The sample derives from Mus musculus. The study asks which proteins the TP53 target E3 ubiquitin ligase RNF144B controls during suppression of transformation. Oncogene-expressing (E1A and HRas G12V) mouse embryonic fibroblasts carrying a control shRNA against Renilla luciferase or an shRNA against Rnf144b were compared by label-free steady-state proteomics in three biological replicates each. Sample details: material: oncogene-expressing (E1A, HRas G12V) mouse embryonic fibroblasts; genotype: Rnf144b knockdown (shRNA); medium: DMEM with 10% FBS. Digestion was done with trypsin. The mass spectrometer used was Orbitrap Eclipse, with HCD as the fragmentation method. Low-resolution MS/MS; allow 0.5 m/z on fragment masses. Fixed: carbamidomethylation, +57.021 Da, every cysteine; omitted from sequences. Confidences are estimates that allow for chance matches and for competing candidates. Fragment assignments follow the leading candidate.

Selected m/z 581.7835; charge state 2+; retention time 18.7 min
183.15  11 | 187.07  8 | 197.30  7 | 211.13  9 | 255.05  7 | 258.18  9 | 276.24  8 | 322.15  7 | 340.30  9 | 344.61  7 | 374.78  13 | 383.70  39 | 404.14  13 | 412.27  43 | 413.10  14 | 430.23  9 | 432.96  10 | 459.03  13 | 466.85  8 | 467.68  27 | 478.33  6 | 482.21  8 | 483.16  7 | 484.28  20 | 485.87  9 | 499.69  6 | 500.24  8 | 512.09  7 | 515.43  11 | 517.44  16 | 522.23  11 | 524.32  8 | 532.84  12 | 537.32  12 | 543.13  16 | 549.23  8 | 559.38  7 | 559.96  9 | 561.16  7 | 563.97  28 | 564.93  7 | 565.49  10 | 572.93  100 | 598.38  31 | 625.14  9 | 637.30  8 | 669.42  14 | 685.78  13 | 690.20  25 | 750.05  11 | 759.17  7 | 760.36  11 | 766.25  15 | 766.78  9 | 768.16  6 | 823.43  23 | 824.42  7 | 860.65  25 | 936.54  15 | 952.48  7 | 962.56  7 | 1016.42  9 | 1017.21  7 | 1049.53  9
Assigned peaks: 572.93 -> precursor-H2O²⁺, 412.27 -> y(8)²⁺, 383.70 -> y(7)²⁺, 598.38 -> y(5), 823.43 -> y(8), 484.28 -> y(4), 766.25 -> y(7), 669.42 -> y(6), 183.15 -> a(2), 258.18 -> y(2)-H2O, 340.30 -> b(3), 211.13 -> b(2), 276.24 -> y(2), 952.48 -> y(9), 322.15 -> b(3)-H2O, 824.42 -> y(8)+i
Putative peptide: (-17.03)-QVEGPANAHTR (very high)
Mods: cyclisation to pyroglutamate on the N-terminus; Chemical formula: C48H75N17O17; Error: -0.2 ppm; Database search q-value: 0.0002